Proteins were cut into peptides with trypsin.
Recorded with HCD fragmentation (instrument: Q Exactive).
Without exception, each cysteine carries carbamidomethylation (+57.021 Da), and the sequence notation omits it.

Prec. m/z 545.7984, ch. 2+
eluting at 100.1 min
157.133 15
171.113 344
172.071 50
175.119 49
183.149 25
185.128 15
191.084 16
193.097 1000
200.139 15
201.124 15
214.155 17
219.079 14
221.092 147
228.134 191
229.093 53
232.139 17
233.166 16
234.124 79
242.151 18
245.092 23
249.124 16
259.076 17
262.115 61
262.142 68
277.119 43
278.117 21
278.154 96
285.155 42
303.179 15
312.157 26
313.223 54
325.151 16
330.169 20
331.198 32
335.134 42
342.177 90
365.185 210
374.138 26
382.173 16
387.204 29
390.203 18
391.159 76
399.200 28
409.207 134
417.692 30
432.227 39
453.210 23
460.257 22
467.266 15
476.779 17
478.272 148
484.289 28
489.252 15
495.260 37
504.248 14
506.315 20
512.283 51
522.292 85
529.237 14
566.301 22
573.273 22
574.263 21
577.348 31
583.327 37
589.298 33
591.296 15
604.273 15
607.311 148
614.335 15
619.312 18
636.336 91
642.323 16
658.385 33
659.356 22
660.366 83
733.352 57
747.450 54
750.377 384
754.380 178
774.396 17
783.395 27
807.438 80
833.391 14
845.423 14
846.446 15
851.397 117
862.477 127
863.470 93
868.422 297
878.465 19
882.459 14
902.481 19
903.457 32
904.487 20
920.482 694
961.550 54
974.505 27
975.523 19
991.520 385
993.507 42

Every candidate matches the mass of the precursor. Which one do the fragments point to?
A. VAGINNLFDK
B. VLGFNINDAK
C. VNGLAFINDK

(A)
The number of matched b and y ions is 9 for A, 1 for B and 3 for C.

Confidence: firm
Interpreted peaks: [(920.482, "y8+"), (991.520, "y9+"), (750.377, "y6+"), (171.113, "b2+"), (228.134, "b3+"), (409.207, "y3+"), (636.336, "y5+"), (342.177, "INN internal"), (522.292, "y4+"), (262.142, "y2+"), (733.352, "y6-NH3+"), (285.155, "GIN internal"), (903.457, "y8-NH3+"), (399.200, "GINN internal"), (242.151, "AGI internal"), (619.312, "y5-NH3+"), (200.139, "a3+")]